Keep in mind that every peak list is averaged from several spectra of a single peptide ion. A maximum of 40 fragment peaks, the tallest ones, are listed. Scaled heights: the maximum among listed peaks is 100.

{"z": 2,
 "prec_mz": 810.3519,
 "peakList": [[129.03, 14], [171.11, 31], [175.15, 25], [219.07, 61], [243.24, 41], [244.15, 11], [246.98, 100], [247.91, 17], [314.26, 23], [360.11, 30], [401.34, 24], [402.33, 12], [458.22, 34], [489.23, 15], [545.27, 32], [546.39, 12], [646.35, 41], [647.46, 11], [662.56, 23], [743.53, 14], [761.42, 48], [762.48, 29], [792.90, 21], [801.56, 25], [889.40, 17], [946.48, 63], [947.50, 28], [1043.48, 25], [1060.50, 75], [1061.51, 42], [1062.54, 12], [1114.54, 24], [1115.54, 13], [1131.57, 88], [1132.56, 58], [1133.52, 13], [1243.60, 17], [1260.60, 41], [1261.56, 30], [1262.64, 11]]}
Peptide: DMLEANGQDTSGPER 0.99
Modifications: none | Chemical formula: C63H102N20O28S | Monoisotopic mass: 1618.6893 Da | Matched intensity: 81% | Cleavages seen: 12 of 14 | From protein: Poly [ADP-ribose] polymerase 1 (PARP1, Q9ZSV1) | Residues: 267-281 | Order not shown by the fragments: D1-M2, P13-E14
Ion assignments: y(1) = 175.15, y(3) = 401.34, y(4) = 458.22, y(5) = 545.27, y(6) = 646.35, y(7) = 761.42, y(8) = 889.40, y(9) = 946.48, y(10) = 1060.50, y(11) = 1131.57, y(12) = 1260.60, b(2) = 246.98, b(3) = 360.11, b(4) = 489.23, y(10)-17 = 1043.48, y(11)-17 = 1114.54, y(12)-17 = 1243.60, a(2) = 219.07, precursor-18^2 = 801.56, y(5) isotope = 546.39, y(6) isotope = 647.46, y(7) isotope = 762.48, y(9) isotope = 947.50, y(10) isotope = 1061.51, y(11)-17 isotope = 1115.54, y(11) isotope = 1132.56, y(12) isotope = 1261.56

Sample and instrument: Biological source: Zea mays. Fragmentation technique: HCD. MS2 resolution: low (0.5 m/z tolerance).